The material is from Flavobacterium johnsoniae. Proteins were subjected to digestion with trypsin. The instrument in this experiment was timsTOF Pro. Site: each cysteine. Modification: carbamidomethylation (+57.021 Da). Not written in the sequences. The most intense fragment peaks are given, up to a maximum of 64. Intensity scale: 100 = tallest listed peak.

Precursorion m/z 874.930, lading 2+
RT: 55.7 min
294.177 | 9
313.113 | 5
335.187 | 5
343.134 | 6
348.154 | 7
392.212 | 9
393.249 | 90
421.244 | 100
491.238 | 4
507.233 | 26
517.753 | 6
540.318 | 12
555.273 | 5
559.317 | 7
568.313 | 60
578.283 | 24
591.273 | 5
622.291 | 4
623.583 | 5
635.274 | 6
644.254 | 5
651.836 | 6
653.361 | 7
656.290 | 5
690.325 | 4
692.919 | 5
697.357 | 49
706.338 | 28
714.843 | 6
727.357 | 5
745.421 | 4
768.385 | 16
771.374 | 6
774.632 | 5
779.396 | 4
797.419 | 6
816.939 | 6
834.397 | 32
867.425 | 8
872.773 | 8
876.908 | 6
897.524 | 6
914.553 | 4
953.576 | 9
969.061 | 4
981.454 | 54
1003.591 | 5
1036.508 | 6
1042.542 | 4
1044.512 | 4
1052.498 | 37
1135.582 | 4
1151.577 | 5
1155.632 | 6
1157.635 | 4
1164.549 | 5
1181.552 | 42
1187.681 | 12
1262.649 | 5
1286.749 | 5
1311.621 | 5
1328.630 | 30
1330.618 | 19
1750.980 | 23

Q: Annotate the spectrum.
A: 294.177 a3 | 335.187 y3 | 348.154 internal-FEA | 392.212 y4 | 393.249 a4 | 421.244 b4 | 491.238 y9^2+ | 507.233 y5 | 517.753 y10-18^2+ | 540.318 a5 | 568.313 b5 | 578.283 y6 | 591.273 y11^2+ | 656.290 y12-17^2+ | 697.357 b6 | 706.338 y7 | 768.385 b7 | 834.397 y8 | 981.454 y9 | 1052.498 y10 | 1181.552 y11 | 1328.630 y12

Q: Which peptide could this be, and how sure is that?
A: (pyro)-QPLVFEAFQQADGSTK
Est. probability: 0.99
Runners-up: none close

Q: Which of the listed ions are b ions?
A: b4, b5, b6 and b7.

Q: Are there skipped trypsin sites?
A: Missed cleavages: none.

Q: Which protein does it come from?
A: histidine kinase (BKM63_15460, A0A1J7BR68), residues 687 to 702 (shared; other genes: 1).